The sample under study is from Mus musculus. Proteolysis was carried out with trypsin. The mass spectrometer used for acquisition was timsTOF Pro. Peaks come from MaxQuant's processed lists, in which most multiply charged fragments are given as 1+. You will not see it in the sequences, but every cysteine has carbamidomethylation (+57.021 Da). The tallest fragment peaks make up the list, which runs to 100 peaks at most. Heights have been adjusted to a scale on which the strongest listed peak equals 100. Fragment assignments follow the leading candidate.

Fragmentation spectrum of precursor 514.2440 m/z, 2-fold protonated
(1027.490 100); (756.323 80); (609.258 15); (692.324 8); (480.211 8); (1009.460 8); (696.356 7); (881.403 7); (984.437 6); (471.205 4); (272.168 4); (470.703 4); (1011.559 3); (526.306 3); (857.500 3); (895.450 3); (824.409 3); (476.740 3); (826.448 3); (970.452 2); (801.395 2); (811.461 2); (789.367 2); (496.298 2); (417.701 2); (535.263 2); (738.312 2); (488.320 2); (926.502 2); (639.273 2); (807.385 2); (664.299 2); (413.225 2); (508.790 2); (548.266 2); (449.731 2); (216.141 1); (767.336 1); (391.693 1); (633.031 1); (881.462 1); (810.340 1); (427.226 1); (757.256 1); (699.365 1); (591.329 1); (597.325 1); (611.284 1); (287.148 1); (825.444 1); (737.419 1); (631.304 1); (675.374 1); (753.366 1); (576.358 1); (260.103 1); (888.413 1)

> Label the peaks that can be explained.
ion	m/z
y4	480.211
b4	548.266
y5	609.258
y6-CH4SO	692.324
y6-H2O	738.312
y6	756.323
b6	810.340
y7	970.452

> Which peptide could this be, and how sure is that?
#1 GK(+86.04)FEDM(+15.99)AK	0.90

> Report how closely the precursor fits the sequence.
Theoretical m/z 514.2419; mass error +4.1 ppm.

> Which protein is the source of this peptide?
High mobility group protein B1 (Hmgb1, P63158), residues 58 to 65 (shared; other genes: 1).

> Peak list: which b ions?
b4 and b6.